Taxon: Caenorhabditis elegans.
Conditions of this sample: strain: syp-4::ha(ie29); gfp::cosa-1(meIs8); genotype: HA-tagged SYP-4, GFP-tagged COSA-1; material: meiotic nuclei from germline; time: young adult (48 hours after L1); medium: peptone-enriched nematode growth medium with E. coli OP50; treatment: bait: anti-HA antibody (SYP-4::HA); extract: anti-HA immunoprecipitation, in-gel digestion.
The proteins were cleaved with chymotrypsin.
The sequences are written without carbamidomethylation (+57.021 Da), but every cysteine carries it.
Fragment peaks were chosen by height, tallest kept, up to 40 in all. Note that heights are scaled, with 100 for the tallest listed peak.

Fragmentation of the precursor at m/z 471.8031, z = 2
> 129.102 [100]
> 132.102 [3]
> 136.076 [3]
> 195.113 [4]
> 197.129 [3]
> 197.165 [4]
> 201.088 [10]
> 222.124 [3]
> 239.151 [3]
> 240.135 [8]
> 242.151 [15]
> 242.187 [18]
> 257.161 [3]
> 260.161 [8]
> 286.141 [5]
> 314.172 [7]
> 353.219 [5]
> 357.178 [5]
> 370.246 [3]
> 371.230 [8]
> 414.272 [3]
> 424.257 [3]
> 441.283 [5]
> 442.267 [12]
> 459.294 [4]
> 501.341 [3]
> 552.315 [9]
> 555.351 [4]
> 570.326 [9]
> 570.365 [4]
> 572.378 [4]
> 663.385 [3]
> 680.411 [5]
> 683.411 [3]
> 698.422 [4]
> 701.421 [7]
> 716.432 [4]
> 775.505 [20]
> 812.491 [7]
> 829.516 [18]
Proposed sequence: IKEAIKQL (confident, 99%)
Formula: C43H79N11O12 | Theoretical neutral mass: 941.5910 Da | Precursor mass error: +0.7 ppm | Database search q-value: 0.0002 | Source protein: Histone 24 (his-24, P10771) | Location: 45-52 | Species: Caenorhabditis elegans | Measured neutral mass: 941.592 Da | Peptide ends: one end was not made by the enzyme | Residues the ladder does not order: none
Annotation:
y_1: 132.102
y_2-18: 242.151
b_2: 242.187
y_2: 260.161
EAI internal: 314.172
b_3-18: 353.219
y_3-18: 370.246
b_3: 371.230
a_4: 414.272
b_4-18: 424.257
AIKQ internal: 441.283
b_4: 442.267
y_4: 501.341
b_5: 555.351
y_5: 572.378
y_6-18: 683.411
y_6: 701.421
y_7-17: 812.491
y_7: 829.516